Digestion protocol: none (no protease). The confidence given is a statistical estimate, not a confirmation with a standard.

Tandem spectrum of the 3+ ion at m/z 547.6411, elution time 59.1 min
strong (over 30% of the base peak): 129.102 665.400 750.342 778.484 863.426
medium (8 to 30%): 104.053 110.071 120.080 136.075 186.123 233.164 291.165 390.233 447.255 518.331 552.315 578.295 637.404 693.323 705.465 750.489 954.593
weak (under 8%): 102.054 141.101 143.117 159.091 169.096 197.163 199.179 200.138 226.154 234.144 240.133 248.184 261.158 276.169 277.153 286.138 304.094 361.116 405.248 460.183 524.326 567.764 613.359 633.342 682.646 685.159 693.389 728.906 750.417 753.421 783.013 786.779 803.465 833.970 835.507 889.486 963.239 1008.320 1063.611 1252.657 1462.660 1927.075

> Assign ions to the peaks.
104.053 immonium M; 120.080 immonium F; 136.075 immonium Y; 186.123 b3-H2O^2+; 233.164 a2; 234.144 y2; 261.158 b2; 276.169 internal FK; 277.153 internal YI; 286.138 internal IGD; 291.165 y3; 304.094 internal GDM; 361.116 internal GDMG; 390.233 y4; 405.248 internal KYI; 447.255 y5; 518.331 internal KYII; 552.315 b4; 578.295 y6; 637.404 a5; 665.400 b5; 693.323 y7; 750.342 y8; 750.489 a6; 778.484 b6; 863.426 y9; 1063.611 b9; 1252.657 y12

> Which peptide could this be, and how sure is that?
IFKYIIIGDMGVGKS
Confidence in the match: 0.99